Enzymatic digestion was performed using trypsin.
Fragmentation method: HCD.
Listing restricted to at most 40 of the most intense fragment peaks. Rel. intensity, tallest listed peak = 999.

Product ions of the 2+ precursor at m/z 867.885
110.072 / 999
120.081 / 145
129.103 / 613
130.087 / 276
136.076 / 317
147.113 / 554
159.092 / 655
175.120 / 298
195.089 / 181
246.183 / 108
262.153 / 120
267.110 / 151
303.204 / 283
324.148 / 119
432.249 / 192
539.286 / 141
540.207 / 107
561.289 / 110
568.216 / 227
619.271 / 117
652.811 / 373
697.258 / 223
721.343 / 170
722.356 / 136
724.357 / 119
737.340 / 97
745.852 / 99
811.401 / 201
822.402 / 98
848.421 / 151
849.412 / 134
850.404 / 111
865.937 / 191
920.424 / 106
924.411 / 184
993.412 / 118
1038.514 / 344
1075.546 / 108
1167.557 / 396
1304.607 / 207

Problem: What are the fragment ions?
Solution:
imm H 110.072
y1-H2O 129.103
y1-NH3 130.087
imm Y 136.076
y1 147.113
imm W 159.092
y2 246.183
int HE 267.110
y3 303.204
int WH 324.148
y4 432.249
y5 561.289
b4 568.216
y11++ 652.811
b5 697.258
y6 724.357
y12-NH3++ 737.340
y12++ 745.852
b8-H2O 993.412
y9 1038.514
y10 1167.557
y11 1304.607

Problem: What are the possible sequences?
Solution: DEWHENLSYEEGVK
How sure: high, 99%

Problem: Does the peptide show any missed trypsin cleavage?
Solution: Zero missed sites.

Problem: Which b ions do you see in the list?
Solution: b4 and b5.

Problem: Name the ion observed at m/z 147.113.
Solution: Ion y1 is the peak at m/z 147.113: the last residue (K), charge 1+.

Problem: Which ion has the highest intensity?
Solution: That peak, m/z 110.072, is imm H: the immonium ion of histidine.